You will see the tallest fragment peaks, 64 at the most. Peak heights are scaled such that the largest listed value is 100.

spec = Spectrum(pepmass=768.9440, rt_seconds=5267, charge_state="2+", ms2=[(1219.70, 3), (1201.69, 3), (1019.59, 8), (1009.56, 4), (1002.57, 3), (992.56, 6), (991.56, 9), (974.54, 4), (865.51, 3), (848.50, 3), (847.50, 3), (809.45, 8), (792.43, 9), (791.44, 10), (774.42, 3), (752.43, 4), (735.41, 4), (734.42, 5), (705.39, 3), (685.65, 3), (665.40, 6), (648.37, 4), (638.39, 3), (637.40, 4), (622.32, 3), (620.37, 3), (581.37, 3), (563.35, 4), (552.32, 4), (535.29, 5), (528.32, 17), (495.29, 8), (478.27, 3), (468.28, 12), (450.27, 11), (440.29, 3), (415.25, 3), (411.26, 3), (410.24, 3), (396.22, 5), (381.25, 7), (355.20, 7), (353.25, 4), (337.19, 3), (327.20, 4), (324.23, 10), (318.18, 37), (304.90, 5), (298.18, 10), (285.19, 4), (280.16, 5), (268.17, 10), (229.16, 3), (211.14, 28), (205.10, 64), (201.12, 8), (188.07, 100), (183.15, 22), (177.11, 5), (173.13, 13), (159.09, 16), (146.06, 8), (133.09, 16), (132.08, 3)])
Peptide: SLPLGLNGLGSPLLW
Confidence in the match: 95%
Modifications: none | Chemical formula: C73H117N17O19 | Bonds covered: 9 of 14 | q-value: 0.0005 | Protein match: Uncharacterized protein (HERILL_LOCUS4005, A0A7R8UHS3) | Location: 95-109
Assignments: 159.09 -> Imm-W, 173.13 -> a2+, 183.15 -> LP-CO internal, 201.12 -> b2+, 205.10 -> y1+, 211.14 -> LP internal, 268.17 -> PLG internal, 280.16 -> b3-H2O+, 298.18 -> b3+, 318.18 -> y2+, 324.23 -> LPL internal, 355.20 -> LGSP internal, 381.25 -> LPLG internal, 411.26 -> b4+, 440.29 -> a5+, 450.27 -> b5-H2O+, 468.28 -> b5+, 495.29 -> PLGLN internal, 528.32 -> y4+, 552.32 -> PLGLNG internal, 563.35 -> b6-H2O+, 734.42 -> b8-H2O+, 752.43 -> b8+, 847.50 -> b9-H2O+, 848.50 -> b9-H2O+ 13C, 865.51 -> b9+, 991.56 -> b11-H2O+, 1201.69 -> b13-H2O+, 1219.70 -> b13+

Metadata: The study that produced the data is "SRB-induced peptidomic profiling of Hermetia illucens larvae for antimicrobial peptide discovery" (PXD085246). Sample species: Hermetia illucens. The sample: material: whole larvae; time: fifth-instar larvae, 24 h after challenge; treatment: untreated control; extract: 8 M urea lysate, ultrafiltration filtrate (peptides). Measurement was carried out with no protease digestion. The spectra come from Q Exactive HF-X, and fragmentation was by HCD.